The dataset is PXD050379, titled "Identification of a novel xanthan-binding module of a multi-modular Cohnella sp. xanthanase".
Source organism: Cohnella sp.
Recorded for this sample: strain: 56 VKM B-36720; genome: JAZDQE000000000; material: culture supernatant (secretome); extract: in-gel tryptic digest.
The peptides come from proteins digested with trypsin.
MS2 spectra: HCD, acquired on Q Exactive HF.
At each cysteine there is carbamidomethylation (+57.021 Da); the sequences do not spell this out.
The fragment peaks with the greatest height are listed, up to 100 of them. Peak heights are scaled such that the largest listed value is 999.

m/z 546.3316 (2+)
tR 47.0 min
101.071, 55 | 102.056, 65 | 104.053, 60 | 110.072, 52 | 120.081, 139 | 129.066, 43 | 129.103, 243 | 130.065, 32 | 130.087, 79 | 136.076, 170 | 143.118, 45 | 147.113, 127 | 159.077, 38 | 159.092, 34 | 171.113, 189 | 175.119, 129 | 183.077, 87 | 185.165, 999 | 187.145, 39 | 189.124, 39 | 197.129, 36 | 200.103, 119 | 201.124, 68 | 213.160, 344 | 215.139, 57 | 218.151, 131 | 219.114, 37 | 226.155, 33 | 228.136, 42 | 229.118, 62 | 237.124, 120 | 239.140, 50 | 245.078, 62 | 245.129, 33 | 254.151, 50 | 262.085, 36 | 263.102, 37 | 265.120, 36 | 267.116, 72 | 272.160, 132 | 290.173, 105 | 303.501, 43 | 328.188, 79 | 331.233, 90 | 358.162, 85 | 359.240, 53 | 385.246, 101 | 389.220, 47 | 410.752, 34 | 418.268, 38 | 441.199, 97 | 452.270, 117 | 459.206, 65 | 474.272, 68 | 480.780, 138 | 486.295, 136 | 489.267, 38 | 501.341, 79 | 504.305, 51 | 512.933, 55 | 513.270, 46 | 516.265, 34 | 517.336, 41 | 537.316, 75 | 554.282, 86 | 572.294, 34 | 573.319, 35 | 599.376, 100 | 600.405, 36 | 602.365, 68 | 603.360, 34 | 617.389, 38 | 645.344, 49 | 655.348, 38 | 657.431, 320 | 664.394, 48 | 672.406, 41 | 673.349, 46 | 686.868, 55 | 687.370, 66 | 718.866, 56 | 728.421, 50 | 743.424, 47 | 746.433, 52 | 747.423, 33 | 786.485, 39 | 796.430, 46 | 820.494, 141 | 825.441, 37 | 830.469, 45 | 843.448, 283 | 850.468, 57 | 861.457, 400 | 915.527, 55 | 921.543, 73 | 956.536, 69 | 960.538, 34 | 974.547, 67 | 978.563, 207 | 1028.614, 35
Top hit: IGTYGVAVLAK
Estimated confidence: very high
Runners-up: none
Chemical formula: C51H86N12O14
Calculated monoisotopic mass: 1090.6386 Da
Mass error: +9.2 ppm
Intensity explained: 28%
Cleavages seen: 9 of 10
Protein: Methylthioribose-1-phosphate isomerase (mtnA, A0ABT6TD75)
Position in protein: 262-272
Ions assigned: 147.11: y1, 218.15: y2, 331.23: y3, 501.34: y5, 600.41: y6, 657.43: y7, 820.49: y8, 410.75: y8²⁺, 921.54: y9, 978.56: y10, 171.11: b2, 272.16: b3, 129.10: y1-H2O, 130.09: y1-NH3, 201.12: y2-NH3, 452.27: y9-H2O²⁺, 480.78: y10-H2O²⁺, 254.15: b3-H2O, 143.12: a2, 228.14: internal GVA, 136.08: imm. Y